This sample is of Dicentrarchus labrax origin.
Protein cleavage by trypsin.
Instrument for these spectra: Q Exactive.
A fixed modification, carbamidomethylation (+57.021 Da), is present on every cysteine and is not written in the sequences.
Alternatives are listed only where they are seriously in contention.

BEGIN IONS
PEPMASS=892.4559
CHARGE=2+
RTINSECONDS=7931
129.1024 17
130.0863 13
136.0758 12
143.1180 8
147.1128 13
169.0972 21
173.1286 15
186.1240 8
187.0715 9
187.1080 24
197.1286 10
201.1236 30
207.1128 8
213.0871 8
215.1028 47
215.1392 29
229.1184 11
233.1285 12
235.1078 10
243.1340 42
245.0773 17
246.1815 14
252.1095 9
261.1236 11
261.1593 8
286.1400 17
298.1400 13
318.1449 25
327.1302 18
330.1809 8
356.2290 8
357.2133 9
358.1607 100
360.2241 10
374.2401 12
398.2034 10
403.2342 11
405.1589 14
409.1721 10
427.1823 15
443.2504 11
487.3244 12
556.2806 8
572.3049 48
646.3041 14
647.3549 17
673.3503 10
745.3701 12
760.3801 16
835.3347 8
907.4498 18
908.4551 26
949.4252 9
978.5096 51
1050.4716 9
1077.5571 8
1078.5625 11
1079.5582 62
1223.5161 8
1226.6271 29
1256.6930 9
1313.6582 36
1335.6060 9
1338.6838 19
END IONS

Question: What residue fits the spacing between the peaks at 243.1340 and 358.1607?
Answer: Subtraction gives 115.0267, which matches the residue mass of aspartate (D) (115.0269).

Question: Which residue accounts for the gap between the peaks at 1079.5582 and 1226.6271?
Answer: That is a gap of 147.0689, so it matches phenylalanine (F) (residue mass 147.0684).

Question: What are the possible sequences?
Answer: LEDLSFTSPFCLQVK
ID confidence: 0.90

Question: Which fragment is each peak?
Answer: y1 at 147.1128, y2 at 246.1815, y3 at 374.2401, y4 at 487.3244, y5 at 647.3549, y8 at 978.5096, y9 at 1079.5582, y10 at 1226.6271, y11 at 1313.6582, b2 at 243.1340, b3 at 358.1607, y1-18 at 129.1024, y1-17 at 130.0863, y3-18 at 356.2290, y3-17 at 357.2133, a2 at 215.1392, int TSP at 286.1400, int PFC at 405.1589, int PFCLQ at 646.3041, int PFCLQV at 745.3701